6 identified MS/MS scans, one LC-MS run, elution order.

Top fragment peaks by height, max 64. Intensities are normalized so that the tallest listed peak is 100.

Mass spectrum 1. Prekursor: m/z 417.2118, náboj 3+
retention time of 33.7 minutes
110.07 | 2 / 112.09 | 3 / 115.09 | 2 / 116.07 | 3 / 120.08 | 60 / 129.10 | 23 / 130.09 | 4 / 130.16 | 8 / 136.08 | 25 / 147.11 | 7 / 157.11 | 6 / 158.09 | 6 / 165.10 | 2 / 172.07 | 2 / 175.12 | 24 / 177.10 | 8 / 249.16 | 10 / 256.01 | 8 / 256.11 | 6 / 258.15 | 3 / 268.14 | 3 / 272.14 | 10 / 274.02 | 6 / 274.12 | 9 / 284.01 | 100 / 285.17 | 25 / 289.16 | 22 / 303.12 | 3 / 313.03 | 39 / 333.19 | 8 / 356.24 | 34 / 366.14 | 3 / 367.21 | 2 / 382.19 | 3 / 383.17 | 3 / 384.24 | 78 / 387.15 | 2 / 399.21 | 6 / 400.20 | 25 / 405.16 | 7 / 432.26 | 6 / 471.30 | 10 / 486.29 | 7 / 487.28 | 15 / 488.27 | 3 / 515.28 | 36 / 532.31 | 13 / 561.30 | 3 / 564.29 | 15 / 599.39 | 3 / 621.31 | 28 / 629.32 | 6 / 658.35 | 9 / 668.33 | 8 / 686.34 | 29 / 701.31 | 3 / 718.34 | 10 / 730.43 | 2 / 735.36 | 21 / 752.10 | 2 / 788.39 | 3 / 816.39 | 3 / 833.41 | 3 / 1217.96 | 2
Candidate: RQVMNGFQNR (prob. 99%)
PTMs: none; Bond coverage: 8 of 9; Protein's organism: Homo sapiens; Measured neutral mass: 1248.614 Da; Residues whose order the peaks leave open: R1-Q2
Assigned peaks: 384.24 = b3 | 120.08 = imm F | 515.28 = b4 | 356.24 = a3 | 686.34 = b6 | 621.31 = y5 | 285.17 = b2 | 400.20 = y3-NH3 | 175.12 = y1 | 289.16 = y2 | 735.36 = y6 | 564.29 = y4 | 487.28 = a4 | 718.34 = y6-NH3 | 272.14 = y2-NH3 | 658.35 = a6 | 668.33 = b6-H2O | 399.21 = y3-H2O | 158.09 = y1-NH3 | 157.11 = y1-H2O | 629.32 = b5 | 112.09 = imm R-NH3 | 258.15 = b4 2+ | 816.39 = b7-NH3 | 303.12 = int. MNG | 833.41 = b7 | 268.14 = b2-NH3 | 172.07 = int. NG | 367.21 = b3-NH3

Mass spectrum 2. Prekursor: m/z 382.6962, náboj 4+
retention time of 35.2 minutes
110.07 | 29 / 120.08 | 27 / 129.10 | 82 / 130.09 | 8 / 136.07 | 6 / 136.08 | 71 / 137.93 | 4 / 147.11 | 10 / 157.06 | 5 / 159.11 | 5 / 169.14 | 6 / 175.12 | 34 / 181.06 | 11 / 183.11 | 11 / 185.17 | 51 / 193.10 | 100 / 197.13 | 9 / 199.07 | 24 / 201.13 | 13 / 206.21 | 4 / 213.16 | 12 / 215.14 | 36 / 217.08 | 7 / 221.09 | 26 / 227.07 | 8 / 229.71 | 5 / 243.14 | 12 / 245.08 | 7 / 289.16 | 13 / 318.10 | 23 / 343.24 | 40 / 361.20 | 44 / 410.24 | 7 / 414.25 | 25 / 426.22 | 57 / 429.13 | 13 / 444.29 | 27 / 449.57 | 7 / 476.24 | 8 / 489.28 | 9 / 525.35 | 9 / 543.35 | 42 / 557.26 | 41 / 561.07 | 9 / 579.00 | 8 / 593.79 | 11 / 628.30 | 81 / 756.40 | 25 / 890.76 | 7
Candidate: [Acetyl]-QWTKWKAMHNR (prob. 99%)
PTMs: acetylation on the N-terminus; Bond coverage: 6 of 10; Protein's organism: Homo sapiens; Measured neutral mass: 1526.756 Da; Residues whose order the peaks leave open: Q1-W5
Assigned peaks: 628.30 = y5 | 426.22 = y3 | 557.26 = y4 | 175.12 = y1 | 110.07 = imm H | 756.40 = y6 | 289.16 = y2

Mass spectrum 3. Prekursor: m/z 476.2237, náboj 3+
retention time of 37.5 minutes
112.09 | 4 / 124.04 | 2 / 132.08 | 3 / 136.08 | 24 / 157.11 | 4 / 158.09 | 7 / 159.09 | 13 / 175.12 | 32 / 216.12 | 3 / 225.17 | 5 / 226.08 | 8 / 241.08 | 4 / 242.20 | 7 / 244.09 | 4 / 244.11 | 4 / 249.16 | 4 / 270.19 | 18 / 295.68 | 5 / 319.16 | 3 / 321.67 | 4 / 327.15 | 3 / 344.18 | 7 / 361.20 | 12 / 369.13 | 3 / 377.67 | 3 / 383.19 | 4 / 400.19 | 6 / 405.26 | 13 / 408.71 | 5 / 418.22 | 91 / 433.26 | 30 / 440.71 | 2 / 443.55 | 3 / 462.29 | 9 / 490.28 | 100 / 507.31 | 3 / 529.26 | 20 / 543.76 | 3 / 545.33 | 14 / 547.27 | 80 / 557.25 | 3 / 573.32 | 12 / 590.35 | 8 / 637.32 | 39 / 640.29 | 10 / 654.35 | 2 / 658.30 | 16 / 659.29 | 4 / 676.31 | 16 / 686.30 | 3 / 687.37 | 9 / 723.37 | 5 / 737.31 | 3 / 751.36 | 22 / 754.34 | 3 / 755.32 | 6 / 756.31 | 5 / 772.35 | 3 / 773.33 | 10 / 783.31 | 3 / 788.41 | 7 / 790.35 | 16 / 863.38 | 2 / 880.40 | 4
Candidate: RLYGM[Oxidation]NEEGWR (prob. 99%)
PTMs: oxidation on M5; Bond coverage: 9 of 10; Protein's organism: Homo sapiens; Measured neutral mass: 1425.649 Da; Residues whose order the peaks leave open: R1-L2
Assigned peaks: 490.28 = b4 | 418.22 = y3 | 547.27 = y4 | 637.32 = b5 | 175.12 = y1 | 433.26 = b3 | 136.08 = imm Y | 751.36 = b6 | 529.26 = y4-H2O | 270.19 = b2 | 658.30 = y5-H2O | 676.31 = y5 | 790.35 = y6 | 405.26 = a3 | 159.09 = imm W | 361.20 = y2 | 573.32 = b5-CH4SO | 773.33 = y6-NH3 | 687.37 = b6-CH4SO | 462.29 = a4 | 226.08 = int. NE-H2O | 158.09 = y1-NH3 | 242.20 = a2 | 723.37 = a6 | 880.40 = b7 | 244.09 = int. NE | 157.11 = y1-H2O | 112.09 = imm R-NH3 | 659.29 = y5-NH3 | 244.11 = int. GW | 319.16 = b5 2+ | 216.12 = int. GW-CO | 863.38 = b7-NH3 | 440.71 = b7 2+

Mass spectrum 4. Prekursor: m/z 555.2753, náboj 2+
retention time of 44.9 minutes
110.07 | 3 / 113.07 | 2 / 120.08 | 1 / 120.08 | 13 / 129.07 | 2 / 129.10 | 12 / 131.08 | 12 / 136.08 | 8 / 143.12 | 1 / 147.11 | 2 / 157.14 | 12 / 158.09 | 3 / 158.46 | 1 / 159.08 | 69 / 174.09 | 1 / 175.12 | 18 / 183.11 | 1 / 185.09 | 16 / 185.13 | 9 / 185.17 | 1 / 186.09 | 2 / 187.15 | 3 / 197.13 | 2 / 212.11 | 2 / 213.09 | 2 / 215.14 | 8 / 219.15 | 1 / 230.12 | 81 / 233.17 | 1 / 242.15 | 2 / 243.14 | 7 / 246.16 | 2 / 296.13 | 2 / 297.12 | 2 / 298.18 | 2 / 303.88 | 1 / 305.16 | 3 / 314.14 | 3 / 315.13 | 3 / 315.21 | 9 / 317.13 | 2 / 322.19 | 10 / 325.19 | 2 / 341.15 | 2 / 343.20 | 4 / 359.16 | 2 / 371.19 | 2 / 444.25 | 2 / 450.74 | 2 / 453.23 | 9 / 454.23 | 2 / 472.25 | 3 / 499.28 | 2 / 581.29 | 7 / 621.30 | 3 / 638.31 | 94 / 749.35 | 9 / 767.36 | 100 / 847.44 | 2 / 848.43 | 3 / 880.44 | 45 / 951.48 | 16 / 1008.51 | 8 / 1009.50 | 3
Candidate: TGALEGQMFR (prob. 99%)
PTMs: none; Bond coverage: 9 of 9; Measured neutral mass: 1108.536 Da; Residues whose order the peaks leave open: none
Assigned peaks: 767.36 = y6 | 638.31 = y5 | 230.12 = b3 | 159.08 = b2 | 880.44 = y7 | 175.12 = y1 | 951.48 = y8 | 120.08 = imm F | 157.14 = int. AL-CO | 131.08 = a2 | 322.19 = y2 | 453.23 = y3 | 185.13 = int. AL | 749.35 = y6-H2O | 315.21 = a4 | 1008.51 = y9 | 215.14 = int. LE-CO | 243.14 = int. LE | 581.29 = y4 | 343.20 = b4 | 158.09 = y1-NH3 | 305.16 = y2-NH3 | 472.25 = b5 | 315.13 = int. EGQ | 454.23 = b5-H2O | 212.11 = b3-H2O | 317.13 = int. GQM | 242.15 = int. GAL | 325.19 = b4-H2O | 371.19 = int. GALE | 297.12 = int. EGQ-H2O | 186.09 = int. GQ | 129.07 = int. GA | 444.25 = a5

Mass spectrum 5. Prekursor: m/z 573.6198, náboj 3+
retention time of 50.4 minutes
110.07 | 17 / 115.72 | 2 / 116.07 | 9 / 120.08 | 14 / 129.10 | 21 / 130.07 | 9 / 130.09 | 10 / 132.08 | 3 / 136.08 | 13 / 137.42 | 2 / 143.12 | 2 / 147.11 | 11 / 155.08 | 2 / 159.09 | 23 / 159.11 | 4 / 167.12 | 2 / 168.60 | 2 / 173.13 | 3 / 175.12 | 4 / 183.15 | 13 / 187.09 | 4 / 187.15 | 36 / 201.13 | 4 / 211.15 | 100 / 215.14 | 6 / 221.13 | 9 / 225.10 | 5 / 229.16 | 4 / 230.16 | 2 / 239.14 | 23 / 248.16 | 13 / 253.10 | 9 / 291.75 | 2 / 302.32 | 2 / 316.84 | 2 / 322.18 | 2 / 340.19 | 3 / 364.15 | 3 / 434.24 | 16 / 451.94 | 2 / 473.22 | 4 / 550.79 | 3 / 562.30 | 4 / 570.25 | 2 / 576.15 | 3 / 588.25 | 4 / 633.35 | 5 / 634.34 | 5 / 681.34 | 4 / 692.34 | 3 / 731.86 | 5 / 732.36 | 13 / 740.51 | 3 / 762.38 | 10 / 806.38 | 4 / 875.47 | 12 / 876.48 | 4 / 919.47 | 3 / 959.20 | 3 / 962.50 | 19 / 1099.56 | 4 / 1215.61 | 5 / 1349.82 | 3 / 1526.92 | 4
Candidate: [Acetyl]-TLTFDHSLEAQWTK (prob. 99%)
PTMs: acetylation on the N-terminus; Bond coverage: 11 of 13; Protein's organism: Homo sapiens; Measured neutral mass: 1717.838 Da; Residues whose order the peaks leave open: T1-L2, F4-D5
Assigned peaks: 239.14 = b2-H2O | 159.09 = imm W | 129.10 = y1-H2O | 962.50 = y8 | 110.07 = imm H | 434.24 = y3 | 120.08 = imm F | 248.16 = y2 | 875.47 = y7 | 147.11 = y1 | 130.09 = y1-NH3 | 762.38 = y6 | 116.07 = a1 | 731.86 = y12 2+ | 633.35 = y5 | 229.16 = a2 | 562.30 = y4 | 681.34 = y11 2+ | 1099.56 = y9 | 364.15 = int. TFD | 340.19 = b3-H2O | 230.16 = y2-H2O

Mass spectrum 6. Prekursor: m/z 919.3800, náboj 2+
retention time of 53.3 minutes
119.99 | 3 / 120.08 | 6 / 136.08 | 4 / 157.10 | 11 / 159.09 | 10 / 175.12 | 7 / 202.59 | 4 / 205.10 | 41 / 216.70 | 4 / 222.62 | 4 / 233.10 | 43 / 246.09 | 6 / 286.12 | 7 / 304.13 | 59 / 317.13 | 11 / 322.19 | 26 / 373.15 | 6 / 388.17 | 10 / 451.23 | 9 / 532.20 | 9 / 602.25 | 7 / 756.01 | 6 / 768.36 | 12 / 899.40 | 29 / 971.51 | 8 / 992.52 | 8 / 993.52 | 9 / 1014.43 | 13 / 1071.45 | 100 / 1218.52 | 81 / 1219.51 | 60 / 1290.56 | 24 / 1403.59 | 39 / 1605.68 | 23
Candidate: TMAMNAFGDMTSEEFR (prob. 99%)
PTMs: none; Bond coverage: 11 of 15; Protein's organism: Homo sapiens; Measured neutral mass: 1836.745 Da; Residues whose order the peaks leave open: T1-M2, N5-A6, T11-E13
Assigned peaks: 1071.45 = y9 | 1218.52 = y10 | 304.13 = b3 | 233.10 = b2 | 205.10 = a2 | 1403.59 = y12 | 899.40 = y7 | 322.19 = y2 | 1605.68 = y14 | 1014.43 = y8 | 768.36 = y6 | 317.13 = int. AMN | 388.17 = int. AMNA | 451.23 = y3 | 532.20 = b5-NH3 | 286.12 = b3-H2O | 602.25 = b6-H2O | 175.12 = y1 | 120.08 = imm F | 246.09 = int. MN

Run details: Organism(s): Homo sapiens. Ions fragmented via HCD.